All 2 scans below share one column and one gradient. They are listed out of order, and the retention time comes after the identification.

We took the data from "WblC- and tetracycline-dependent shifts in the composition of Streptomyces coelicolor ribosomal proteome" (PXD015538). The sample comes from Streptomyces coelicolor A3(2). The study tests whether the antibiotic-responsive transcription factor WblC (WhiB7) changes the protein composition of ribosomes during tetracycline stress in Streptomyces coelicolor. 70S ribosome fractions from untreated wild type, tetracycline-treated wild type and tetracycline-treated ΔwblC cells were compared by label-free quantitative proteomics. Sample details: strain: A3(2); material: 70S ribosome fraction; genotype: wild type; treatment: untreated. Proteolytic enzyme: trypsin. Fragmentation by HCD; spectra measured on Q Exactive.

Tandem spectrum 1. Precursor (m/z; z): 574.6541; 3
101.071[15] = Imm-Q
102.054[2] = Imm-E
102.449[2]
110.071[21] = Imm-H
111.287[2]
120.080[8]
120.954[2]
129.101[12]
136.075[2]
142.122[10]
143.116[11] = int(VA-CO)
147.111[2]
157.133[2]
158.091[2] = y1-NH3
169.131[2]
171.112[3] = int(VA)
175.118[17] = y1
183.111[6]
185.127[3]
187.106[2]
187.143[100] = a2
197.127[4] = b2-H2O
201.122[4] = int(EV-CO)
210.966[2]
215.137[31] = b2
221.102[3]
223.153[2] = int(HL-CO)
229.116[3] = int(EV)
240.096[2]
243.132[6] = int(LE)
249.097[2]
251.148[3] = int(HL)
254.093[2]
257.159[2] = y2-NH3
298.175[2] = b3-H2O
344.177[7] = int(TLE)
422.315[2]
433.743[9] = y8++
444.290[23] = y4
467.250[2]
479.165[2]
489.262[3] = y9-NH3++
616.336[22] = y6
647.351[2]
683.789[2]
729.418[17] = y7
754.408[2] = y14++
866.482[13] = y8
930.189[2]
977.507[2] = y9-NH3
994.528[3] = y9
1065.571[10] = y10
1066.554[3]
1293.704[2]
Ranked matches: {"TLTLEVAQHLGDGLVR": "99%"}
Recorded at 73.2 min

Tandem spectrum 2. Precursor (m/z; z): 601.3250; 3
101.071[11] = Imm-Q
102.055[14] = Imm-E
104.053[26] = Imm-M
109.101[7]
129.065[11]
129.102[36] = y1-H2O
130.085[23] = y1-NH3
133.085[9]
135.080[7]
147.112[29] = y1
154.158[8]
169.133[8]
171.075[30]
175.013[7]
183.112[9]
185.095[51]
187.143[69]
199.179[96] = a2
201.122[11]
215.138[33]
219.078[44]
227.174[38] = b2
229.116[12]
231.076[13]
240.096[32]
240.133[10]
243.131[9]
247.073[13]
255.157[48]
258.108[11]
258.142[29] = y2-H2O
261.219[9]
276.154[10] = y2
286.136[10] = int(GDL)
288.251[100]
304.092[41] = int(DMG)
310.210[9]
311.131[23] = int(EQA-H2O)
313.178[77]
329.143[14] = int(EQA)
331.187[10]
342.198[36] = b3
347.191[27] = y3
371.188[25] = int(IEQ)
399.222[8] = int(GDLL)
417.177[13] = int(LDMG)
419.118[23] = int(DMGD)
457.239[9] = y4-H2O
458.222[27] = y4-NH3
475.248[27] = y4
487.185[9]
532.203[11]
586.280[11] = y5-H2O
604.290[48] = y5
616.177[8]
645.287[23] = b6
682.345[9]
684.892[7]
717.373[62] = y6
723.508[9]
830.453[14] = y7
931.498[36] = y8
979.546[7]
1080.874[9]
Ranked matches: {"ILDMGDLLTLIEQAEK": "99%"}
Recorded at 102.7 min